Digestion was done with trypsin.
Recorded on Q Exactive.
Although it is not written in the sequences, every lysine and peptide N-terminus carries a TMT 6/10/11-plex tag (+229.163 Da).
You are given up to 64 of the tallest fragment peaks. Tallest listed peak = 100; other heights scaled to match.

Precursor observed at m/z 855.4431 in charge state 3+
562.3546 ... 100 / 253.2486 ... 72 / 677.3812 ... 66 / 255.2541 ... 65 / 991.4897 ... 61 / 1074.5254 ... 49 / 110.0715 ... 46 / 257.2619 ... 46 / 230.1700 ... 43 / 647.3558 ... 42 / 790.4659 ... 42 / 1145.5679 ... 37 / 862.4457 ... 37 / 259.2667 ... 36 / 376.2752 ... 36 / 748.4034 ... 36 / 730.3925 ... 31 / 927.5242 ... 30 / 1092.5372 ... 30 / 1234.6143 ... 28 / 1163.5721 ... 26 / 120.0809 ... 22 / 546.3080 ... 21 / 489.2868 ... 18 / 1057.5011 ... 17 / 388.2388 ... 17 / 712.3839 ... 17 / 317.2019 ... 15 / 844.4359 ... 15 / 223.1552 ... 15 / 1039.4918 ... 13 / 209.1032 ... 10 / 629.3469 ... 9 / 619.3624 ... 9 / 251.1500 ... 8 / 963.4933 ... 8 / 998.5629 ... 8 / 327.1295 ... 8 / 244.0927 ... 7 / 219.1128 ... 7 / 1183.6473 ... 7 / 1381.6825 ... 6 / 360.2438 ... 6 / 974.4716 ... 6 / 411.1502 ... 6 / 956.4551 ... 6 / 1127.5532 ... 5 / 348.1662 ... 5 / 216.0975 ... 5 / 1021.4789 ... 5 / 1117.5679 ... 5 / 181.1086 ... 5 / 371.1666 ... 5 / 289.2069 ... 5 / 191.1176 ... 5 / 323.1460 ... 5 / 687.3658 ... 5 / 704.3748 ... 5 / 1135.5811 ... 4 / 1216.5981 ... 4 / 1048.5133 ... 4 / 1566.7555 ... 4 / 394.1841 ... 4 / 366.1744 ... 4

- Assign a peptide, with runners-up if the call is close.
  SATGTTNETAAFANAHIDWK (almost certain, 99%)

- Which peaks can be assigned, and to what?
  376.2752 → y1
562.3546 → y2
677.3812 → y3
790.4659 → y4
927.5242 → y5
998.5629 → y6
1183.6473 → y8
317.2019 → b1
388.2388 → b2
489.2868 → b3
546.3080 → b4
647.3558 → b5
748.4034 → b6
862.4457 → b7
991.4897 → b8
1092.5372 → b9
1163.5721 → b10
1234.6143 → b11
1381.6825 → b12
1566.7555 → b14
629.3469 → b5-18
730.3925 → b6-18
844.4359 → b7-18
1074.5254 → b9-18
1145.5679 → b10-18
1216.5981 → b11-18
289.2069 → a1
360.2438 → a2
619.3624 → a5
963.4933 → a8
1135.5811 → a10
181.1086 → int. AH-28
191.1176 → int. AF-28
209.1032 → int. AH
216.0975 → int. TN
219.1128 → int. AF
223.1552 → int. HI-28
244.0927 → int. NE
251.1500 → int. HI
323.1460 → int. NAH
366.1744 → int. HID
394.1841 → int. ANAH
110.0715 → imm H
120.0809 → imm F
230.1700 → intact tag

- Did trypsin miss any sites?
  No site was missed.

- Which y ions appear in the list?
  y1, y2, y3, y4, y5, y6 and y8.